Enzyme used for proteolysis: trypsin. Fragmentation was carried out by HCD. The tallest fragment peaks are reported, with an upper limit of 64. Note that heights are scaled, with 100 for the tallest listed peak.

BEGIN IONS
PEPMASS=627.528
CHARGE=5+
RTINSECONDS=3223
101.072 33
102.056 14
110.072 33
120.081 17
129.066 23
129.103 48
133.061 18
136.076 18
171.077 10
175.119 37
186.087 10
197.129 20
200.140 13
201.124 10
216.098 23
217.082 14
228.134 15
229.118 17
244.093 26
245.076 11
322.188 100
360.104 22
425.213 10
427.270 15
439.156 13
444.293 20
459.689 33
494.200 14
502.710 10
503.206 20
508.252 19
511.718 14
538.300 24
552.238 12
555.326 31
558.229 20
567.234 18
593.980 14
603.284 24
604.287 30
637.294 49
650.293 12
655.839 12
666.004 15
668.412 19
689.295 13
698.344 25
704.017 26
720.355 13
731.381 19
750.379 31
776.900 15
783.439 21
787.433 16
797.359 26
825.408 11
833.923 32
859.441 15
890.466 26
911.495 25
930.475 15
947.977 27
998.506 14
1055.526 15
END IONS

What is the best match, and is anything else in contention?
KANLQIDQINTDLNLERSHAQKNENAR
Estimated probability: 99%
Other candidates: none in contention

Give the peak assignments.
Imm-Q = 101.07, Imm-E = 102.06, Imm-H = 110.07, y1 = 175.12, b2 = 200.14, b4 = 427.27, b5-NH3 = 538.30, b5 = 555.33, y15^3 = 593.98, y5 = 603.28, y11^2 = 655.84, y17^3 = 666.00, b6 = 668.41, y18^3 = 704.02, y12^2 = 720.36, y6 = 731.38, y13^2 = 776.90, b7 = 783.44, y14-NH3^2 = 825.41, y14^2 = 833.92, y7 = 859.44, y15^2 = 890.47, b8 = 911.50, y8 = 930.48, y16^2 = 947.98, y17^2 = 998.51, y18^2 = 1055.53

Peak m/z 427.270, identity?
The peak at m/z 427.270 belongs to b4, i.e. the first 4 residues (KANL), charge 1+.

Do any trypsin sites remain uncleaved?
Yes, 3: after K1, R17 and K22.

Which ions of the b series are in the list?
b2, b4, b5, b6, b7 and b8.